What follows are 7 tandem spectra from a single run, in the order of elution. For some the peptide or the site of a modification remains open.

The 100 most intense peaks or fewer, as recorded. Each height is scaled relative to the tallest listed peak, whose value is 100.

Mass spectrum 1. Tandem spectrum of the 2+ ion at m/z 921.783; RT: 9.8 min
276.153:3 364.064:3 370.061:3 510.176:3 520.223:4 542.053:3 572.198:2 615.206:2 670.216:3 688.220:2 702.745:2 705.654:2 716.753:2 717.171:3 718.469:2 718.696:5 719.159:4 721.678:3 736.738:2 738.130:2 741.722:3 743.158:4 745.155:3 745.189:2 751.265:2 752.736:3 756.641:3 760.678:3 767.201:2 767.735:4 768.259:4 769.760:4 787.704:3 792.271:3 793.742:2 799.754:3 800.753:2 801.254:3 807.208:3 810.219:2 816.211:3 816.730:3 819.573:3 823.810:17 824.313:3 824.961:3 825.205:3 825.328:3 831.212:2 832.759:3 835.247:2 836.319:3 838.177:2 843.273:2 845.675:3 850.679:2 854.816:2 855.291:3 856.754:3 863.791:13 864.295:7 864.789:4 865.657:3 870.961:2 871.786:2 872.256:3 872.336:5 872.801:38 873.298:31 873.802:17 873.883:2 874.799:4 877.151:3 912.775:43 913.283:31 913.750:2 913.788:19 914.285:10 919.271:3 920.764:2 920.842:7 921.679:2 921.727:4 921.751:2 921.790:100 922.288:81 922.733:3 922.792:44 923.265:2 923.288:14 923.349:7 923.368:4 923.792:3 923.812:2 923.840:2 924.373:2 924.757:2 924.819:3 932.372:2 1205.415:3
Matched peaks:
276.15  y2 +EK
520.22  y4 +DE
1205.42  y9
799.75  y12^2+ +S[Phospho]PE
872.26  y7-NH3
872.80  prec-H3PO4^2+
912.78  prec-H2O^2+
921.79  prec^2+
370.06  internal-SDS[Phospho]
873.30  prec-H3PO4^2+ isotope
873.80  prec-H3PO4^2+ 2nd isotope
913.28  prec-H2O^2+ isotope
913.79  prec-H2O^2+ 2nd isotope
914.29  prec-H2O^2+ 3rd isotope
922.29  prec^2+ isotope
922.79  prec^2+ 2nd isotope
923.29  prec^2+ 3rd isotope
Peptide call: EDS[Phospho]PERC[Carbamidomethyl]SDS[Phospho]DEEK, 45% or EDS[Phospho]PERC[Carbamidomethyl]S[Phospho]DSDEEK, 45%
Same sequence; the site is what is uncertain.

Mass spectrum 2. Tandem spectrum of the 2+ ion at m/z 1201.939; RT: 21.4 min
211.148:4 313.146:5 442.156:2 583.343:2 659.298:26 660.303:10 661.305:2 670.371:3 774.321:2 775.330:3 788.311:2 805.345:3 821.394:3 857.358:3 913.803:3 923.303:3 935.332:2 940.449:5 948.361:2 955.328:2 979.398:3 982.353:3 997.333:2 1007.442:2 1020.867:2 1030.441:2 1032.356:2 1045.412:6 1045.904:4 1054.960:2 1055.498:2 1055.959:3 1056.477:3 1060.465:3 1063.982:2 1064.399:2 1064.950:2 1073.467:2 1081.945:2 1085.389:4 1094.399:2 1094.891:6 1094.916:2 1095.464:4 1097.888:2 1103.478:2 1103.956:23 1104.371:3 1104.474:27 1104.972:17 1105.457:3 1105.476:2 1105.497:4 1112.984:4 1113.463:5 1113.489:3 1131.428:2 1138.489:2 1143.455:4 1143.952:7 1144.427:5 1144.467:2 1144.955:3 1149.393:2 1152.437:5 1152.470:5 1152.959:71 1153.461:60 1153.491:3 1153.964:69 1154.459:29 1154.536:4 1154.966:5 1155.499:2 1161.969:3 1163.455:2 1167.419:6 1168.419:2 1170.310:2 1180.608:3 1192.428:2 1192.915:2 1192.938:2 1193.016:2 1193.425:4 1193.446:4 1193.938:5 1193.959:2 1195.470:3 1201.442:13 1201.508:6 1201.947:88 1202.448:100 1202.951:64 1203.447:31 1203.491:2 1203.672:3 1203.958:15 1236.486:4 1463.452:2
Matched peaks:
659.30  y5
774.32  y6 +D
955.33  y7 +T[Phospho]
1167.42  y9 +PD
1463.45  y11 +S[Phospho]E
940.45  b10
1236.49  b12 +S[Phospho]E
857.36  y7-H3PO4
1149.39  y9-H2O
1152.96  prec-H3PO4^2+
1193.45  prec-NH3^2+
1201.95  prec^2+
660.30  y5 isotope
661.31  y5 2nd isotope
1153.46  prec-H3PO4^2+ isotope
1153.96  prec-H3PO4^2+ 2nd isotope
1154.46  prec-H3PO4^2+ 3rd isotope
1168.42  y9 isotope
1193.94  prec-NH3^2+ isotope
1202.45  prec^2+ isotope
1202.95  prec^2+ 2nd isotope
1203.45  prec^2+ 3rd isotope
Peptide call: RGPAETAAADS[Phospho]EPDT[Phospho]DPEEER, 90%

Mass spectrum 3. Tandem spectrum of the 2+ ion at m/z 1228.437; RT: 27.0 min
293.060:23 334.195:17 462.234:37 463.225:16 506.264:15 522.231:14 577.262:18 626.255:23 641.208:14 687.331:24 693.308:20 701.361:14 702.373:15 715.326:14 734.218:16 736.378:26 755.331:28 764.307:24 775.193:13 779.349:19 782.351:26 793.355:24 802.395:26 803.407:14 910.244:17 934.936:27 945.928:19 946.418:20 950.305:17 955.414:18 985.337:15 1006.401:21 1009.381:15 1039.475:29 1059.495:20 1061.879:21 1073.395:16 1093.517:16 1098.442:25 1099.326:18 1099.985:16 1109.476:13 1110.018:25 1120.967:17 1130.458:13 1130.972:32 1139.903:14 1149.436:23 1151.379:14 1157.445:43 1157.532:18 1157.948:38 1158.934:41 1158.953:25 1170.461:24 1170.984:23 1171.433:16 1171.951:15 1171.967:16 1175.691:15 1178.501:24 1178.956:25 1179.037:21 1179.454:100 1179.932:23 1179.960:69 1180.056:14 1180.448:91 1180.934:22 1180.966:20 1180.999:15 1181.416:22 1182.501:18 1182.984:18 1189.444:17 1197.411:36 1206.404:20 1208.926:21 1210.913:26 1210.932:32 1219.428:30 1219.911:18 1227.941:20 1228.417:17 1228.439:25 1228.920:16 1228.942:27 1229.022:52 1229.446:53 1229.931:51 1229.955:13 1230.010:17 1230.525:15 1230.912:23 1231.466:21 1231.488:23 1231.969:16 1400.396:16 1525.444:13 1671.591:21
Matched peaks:
462.23  y4
577.26  y5 +D
802.40  y7 +PK
1006.40  y16^2+
985.34  b8
1525.44  b12
687.33  y6-H2O
1061.88  y17-H2O^2+
1179.45  prec-H3PO4^2+
1219.43  prec-H2O^2+
1179.96  prec-H3PO4^2+ isotope
Peptide call: EGEEPTVY[Phospho]S[Phospho]DEEEPKDESAR, 60% or EGEEPT[Phospho]VYS[Phospho]DEEEPKDESAR, 15% or EGEEPT[Phospho]VY[Phospho]SDEEEPKDESAR, 15%
Same sequence; the site is what is uncertain.

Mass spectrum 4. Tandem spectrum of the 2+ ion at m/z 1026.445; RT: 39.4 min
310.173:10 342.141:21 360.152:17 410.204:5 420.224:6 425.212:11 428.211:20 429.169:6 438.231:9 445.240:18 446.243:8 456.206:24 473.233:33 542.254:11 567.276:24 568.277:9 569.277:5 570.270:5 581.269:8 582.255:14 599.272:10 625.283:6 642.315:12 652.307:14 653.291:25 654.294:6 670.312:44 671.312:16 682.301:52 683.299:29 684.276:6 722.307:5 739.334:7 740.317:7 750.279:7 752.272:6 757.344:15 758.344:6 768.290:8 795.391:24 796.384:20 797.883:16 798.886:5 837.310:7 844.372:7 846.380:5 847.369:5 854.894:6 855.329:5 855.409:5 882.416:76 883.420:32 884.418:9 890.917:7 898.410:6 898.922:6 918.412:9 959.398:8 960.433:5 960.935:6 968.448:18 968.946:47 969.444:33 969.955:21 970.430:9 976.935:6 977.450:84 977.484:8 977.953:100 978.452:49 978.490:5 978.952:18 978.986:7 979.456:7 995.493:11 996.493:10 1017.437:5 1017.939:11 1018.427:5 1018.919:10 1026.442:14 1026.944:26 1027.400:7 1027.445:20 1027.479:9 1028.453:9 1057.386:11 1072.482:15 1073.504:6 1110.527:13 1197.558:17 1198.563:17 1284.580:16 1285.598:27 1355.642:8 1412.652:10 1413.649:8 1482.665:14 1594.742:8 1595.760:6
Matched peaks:
310.17  y2 +YK
438.23  y3 +Q
567.28  y4 +E
682.30  y5 +D
795.39  y6 +L
882.42  y7 +S
995.49  y8 +I
1110.53  y9 +D
1197.56  y10 +S
1284.58  y11 +S
1355.64  y12 +A
1412.65  y13 +G
360.15  b4
473.23  b5 +I
768.29  b8 +S[Phospho]GA
855.33  b9 +S
1057.39  b11 +SD
420.22  y3-H2O
977.48  y8-H2O
1594.74  y15-H3PO4
797.88  y15-H3PO4^2+
854.89  y16-H3PO4^2+
898.41  y17-H3PO4^2+
342.14  b4-H2O
456.21  b5-NH3
542.25  b6-H3PO4
599.27  b7-H3PO4
670.31  b8-H3PO4
750.28  b8-H2O
757.34  b9-H3PO4
837.31  b9-H2O
844.37  b10-H3PO4
959.40  b11-H3PO4
1072.48  b12-H3PO4
445.24  a5
977.45  prec-H3PO4^2+
1017.44  prec-H2O^2+
1017.94  prec-NH3^2+
1026.44  prec^2+
446.24  a5 isotope
568.28  y4 isotope
569.28  y4 2nd isotope
671.31  b8-H3PO4 isotope
683.30  y5 isotope
758.34  b9-H3PO4 isotope
883.42  y7 isotope
884.42  y7 2nd isotope
977.95  prec-H3PO4^2+ isotope
978.45  prec-H3PO4^2+ 2nd isotope
978.49  y8-H2O isotope
978.95  prec-H3PO4^2+ 3rd isotope
996.49  y8 isotope
1026.94  prec^2+ isotope
1027.45  prec^2+ 2nd isotope
1198.56  y10 isotope
1413.65  y13 isotope
Peptide call: TGSNIS[Phospho]GASSDISLDEQYK, 99%

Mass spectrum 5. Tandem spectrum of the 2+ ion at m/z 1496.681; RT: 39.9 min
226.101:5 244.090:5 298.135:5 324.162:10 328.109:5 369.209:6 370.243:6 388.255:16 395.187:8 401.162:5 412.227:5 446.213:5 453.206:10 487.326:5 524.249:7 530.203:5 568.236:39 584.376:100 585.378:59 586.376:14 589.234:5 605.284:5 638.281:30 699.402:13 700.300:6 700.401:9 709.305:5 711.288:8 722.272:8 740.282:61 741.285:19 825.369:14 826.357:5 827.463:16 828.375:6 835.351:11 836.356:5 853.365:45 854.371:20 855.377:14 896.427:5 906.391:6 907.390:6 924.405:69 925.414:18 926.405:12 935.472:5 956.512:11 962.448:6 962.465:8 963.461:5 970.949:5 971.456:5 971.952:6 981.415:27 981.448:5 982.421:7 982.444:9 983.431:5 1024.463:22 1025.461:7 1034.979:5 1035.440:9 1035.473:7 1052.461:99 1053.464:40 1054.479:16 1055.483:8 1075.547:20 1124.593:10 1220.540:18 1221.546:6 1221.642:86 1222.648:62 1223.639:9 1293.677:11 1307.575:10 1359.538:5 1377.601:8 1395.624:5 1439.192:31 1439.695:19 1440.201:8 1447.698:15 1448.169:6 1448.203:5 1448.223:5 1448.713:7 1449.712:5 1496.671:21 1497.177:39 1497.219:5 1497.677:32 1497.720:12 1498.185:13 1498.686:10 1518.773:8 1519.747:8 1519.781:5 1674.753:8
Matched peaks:
388.26  y3 +QLK
487.33  y4 +V
584.38  y5 +P
699.40  y6 +D
827.46  y7 +Q
956.51  y8 +E
1124.59  y10 +PA
1221.64  y11 +P
1518.77  y14 +PEA
970.95  y18^2+
1034.98  y20^2+ +GA
324.16  b3 +SHV
453.21  b4 +E
568.24  b5 +D
740.28  b7 +GD
853.37  b8 +I
924.41  b9 +A
981.42  b10 +G
1052.46  b11 +A
1220.54  b13 +PA
1307.58  b14 +S
370.24  y3-H2O
962.45  y18-NH3^2+
722.27  b7-H2O
835.35  b8-H2O
906.39  b9-H2O
825.37  a8
1024.46  a11
1447.70  prec-H3PO4^2+
1496.67  prec^2+
244.09  internal-QD
401.16  internal-VEDG
585.38  y5 isotope
586.38  y5 2nd isotope
700.40  y6 isotope
741.29  b7 isotope
836.36  b8-H2O isotope
854.37  b8 isotope
855.38  b8 2nd isotope
907.39  b9-H2O isotope
925.41  b9 isotope
971.46  y18^2+ isotope
971.95  y18^2+ 2nd isotope
982.42  b10 isotope
983.43  b10 2nd isotope
1025.46  a11 isotope
1035.47  y20^2+ isotope
1053.46  b11 isotope
1221.55  b13 isotope
1222.65  y11 isotope
1448.20  prec-H3PO4^2+ isotope
1448.71  prec-H3PO4^2+ 2nd isotope
1497.18  prec^2+ isotope
1497.68  prec^2+ 2nd isotope
1498.19  prec^2+ 3rd isotope
1519.78  y14 isotope
Peptide call: SHVEDGDIAGAPASS[Phospho]PEAPPAEQDPVQLK, 95%

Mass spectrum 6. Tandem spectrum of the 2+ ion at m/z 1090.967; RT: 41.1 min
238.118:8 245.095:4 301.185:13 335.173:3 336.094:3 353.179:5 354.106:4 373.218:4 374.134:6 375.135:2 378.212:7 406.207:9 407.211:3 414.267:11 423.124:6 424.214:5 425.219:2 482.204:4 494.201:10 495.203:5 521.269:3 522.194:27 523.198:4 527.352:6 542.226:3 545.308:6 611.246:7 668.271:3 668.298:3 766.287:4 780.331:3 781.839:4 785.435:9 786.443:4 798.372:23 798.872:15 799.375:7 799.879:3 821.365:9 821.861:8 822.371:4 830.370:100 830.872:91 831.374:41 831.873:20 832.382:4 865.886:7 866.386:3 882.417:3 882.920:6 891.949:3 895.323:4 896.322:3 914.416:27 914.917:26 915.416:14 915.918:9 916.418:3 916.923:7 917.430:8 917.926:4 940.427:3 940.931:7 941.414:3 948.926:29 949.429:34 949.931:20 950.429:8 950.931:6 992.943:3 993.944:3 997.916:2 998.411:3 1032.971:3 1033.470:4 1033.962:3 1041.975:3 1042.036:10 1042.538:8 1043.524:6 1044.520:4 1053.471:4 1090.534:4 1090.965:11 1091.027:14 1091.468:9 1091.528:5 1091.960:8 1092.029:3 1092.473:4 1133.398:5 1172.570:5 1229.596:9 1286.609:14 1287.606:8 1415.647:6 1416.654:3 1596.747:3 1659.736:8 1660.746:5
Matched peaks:
301.19  y3 +GPK
414.27  y4 +L
527.35  y5 +L
785.44  y7 +EE
1043.52  y9 +EE
1172.57  y10 +E
1229.60  y11 +G
1286.61  y12 +G
1415.65  y13 +E
781.84  y14^2+ +M[Oxidation]
1659.74  y15 +P
830.37  y15^2+
865.89  y16^2+ +A
914.42  y17^2+ +P
997.92  y18^2+ +S[Phospho]
354.11  b3 +VSS[Phospho]
522.19  b5 +PA
766.29  b7 +PM[Oxidation]
895.32  b8 +E
798.37  y15-CH4SO^2+
821.37  y15-H2O^2+
882.42  y17-CH4SO^2+
948.93  y18-H3PO4^2+
336.09  b3-H2O
353.18  b4-H3PO4
424.21  b5-H3PO4
521.27  b6-H3PO4
668.30  b7-H3PO4
494.20  a5
1041.98  prec-H3PO4^2+
1090.97  prec^2+
245.10  internal-PM[Oxidation]
374.13  internal-PM[Oxidation]E
423.12  internal-SS[Phospho]PA
542.23  internal-PAPM[Oxidation]E
375.14  internal-PM[Oxidation]E isotope
425.22  b5-H3PO4 isotope
495.20  a5 isotope
523.20  b5 isotope
786.44  y7 isotope
798.87  y15-CH4SO^2+ isotope
799.38  y15-CH4SO^2+ 2nd isotope
799.88  y15-CH4SO^2+ 3rd isotope
821.86  y15-H2O^2+ isotope
830.87  y15^2+ isotope
831.37  y15^2+ 2nd isotope
831.87  y15^2+ 3rd isotope
866.39  y16^2+ isotope
882.92  y17-CH4SO^2+ isotope
896.32  b8 isotope
914.92  y17^2+ isotope
915.42  y17^2+ 2nd isotope
915.92  y17^2+ 3rd isotope
949.43  y18-H3PO4^2+ isotope
949.93  y18-H3PO4^2+ 2nd isotope
950.43  y18-H3PO4^2+ 3rd isotope
998.41  y18^2+ isotope
1044.52  y9 isotope
1091.47  prec^2+ isotope
1091.96  prec^2+ 2nd isotope
1287.61  y12 isotope
1416.65  y13 isotope
1660.75  y15 isotope
Peptide call: VSS[Phospho]PAPM[Oxidation]EGGEEEEELLGPK, 99%

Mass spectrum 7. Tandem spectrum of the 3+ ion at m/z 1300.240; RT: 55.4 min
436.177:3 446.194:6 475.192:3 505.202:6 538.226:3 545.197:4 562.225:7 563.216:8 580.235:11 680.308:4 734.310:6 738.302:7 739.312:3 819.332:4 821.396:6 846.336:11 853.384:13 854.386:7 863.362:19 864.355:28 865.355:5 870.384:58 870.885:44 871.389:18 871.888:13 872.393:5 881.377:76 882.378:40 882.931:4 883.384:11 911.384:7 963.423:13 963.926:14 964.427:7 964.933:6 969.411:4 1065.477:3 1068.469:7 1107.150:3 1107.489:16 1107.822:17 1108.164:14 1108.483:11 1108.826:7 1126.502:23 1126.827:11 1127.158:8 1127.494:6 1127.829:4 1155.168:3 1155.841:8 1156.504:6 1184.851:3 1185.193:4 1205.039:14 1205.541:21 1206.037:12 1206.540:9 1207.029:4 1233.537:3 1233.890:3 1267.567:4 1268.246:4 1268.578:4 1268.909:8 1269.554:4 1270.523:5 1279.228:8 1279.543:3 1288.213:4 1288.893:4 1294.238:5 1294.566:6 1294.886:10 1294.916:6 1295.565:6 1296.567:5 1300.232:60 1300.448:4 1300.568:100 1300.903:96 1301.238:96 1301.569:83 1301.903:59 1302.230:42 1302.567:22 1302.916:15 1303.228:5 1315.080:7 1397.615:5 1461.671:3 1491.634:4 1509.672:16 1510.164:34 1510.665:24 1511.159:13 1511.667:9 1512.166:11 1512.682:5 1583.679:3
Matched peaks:
738.30  y6
1068.47  y9 +SSR
870.38  y15^2+
963.42  y16^2+ +W
1205.04  y21^2+
1315.08  y23^2+ +GY
1509.67  y26^2+ +PEY
436.18  b4
580.24  b6 +SG
734.31  b8 +PG
881.38  b9 +F
1107.49  b11 +PE
1270.52  b12 +Y
821.40  y15-H3PO4^2+
505.20  b5-H2O
562.23  b6-H2O
563.22  b6-NH3
863.36  b9-H2O
864.36  b9-NH3
853.38  a9
1267.57  prec-H3PO4^3+
1294.24  prec-H2O^3+
1300.23  prec^3+
739.31  y6 isotope
854.39  a9 isotope
865.36  b9-NH3 isotope
870.89  y15^2+ isotope
871.39  y15^2+ 2nd isotope
871.89  y15^2+ 3rd isotope
882.38  b9 isotope
883.38  b9 2nd isotope
963.93  y16^2+ isotope
964.43  y16^2+ 2nd isotope
964.93  y16^2+ 3rd isotope
1205.54  y21^2+ isotope
1206.04  y21^2+ 2nd isotope
1206.54  y21^2+ 3rd isotope
1294.57  prec-H2O^3+ isotope
1300.57  prec^3+ isotope
1300.90  prec^3+ 2nd isotope
1301.24  prec^3+ 3rd isotope
1510.16  y26^2+ isotope
1510.67  y26^2+ 2nd isotope
1511.16  y26^2+ 3rd isotope
Peptide call: SNFSSGPGFPEYGYPADTVWPAM[Oxidation]EQVSSRPTS[Phospho]PEK, 80% or SNFSSGPGFPEYGYPADTVWPAM[Oxidation]EQVSSRPT[Phospho]SPEK, 10%
Same sequence; the site is what is uncertain.

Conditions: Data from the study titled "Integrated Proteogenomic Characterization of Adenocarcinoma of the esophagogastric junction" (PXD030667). This one is from Homo sapiens. Enzyme used for proteolysis: trypsin. The peptides were measured on autoflex.